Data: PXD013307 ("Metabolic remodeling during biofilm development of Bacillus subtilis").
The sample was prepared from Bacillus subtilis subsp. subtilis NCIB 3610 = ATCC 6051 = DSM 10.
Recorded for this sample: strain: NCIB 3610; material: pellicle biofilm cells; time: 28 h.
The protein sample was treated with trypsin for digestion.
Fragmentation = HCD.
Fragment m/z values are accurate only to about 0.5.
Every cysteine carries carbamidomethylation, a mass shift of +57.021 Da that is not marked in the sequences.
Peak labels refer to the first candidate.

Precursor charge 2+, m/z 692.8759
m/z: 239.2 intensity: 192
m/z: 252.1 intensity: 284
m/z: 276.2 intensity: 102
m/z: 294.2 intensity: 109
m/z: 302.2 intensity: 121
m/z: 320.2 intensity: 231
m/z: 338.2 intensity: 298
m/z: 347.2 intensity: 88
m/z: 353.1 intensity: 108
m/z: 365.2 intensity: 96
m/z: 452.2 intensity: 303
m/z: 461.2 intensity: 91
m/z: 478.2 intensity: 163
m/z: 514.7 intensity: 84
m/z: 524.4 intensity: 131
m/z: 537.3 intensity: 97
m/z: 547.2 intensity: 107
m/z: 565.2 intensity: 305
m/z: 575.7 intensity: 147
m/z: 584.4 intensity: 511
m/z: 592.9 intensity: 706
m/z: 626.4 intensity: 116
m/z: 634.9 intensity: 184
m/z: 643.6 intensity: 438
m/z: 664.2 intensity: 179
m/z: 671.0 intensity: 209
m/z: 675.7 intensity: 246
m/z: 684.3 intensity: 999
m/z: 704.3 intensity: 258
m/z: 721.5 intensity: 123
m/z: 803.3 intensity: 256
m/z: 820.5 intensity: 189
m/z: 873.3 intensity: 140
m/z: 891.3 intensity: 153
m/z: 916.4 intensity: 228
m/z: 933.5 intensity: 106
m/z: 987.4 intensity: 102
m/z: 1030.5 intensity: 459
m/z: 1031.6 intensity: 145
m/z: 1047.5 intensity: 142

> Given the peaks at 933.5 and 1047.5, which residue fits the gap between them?
With a residue mass of 114.0, asparagine (N) matches the gap of 114.0.

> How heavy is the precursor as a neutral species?
The value is 1383.737 Da, the product of (m/z − 1.00728) and 2.

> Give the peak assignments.
- b3, 338.2
- b4, 452.2
- y3-NH3, 461.2
- y3, 478.2
- y8^2+, 524.4
- b5-H2O, 547.2
- b5, 565.2
- y9^2+, 592.9
- y10^2+, 643.6
- b6, 664.2
- y6-NH3, 803.3
- y7-NH3, 916.4
- y7, 933.5
- y8, 1047.5

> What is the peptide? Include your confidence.
VTHNLVNEFRR
Match confidence: 0.99
Lower-ranked matches: none

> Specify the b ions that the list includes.
b3, b4, b5 and b6.

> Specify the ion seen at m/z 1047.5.
The peak at m/z 1047.5 comes from y8, that is, the last 8 residues (NLVNEFRR), charge 1+.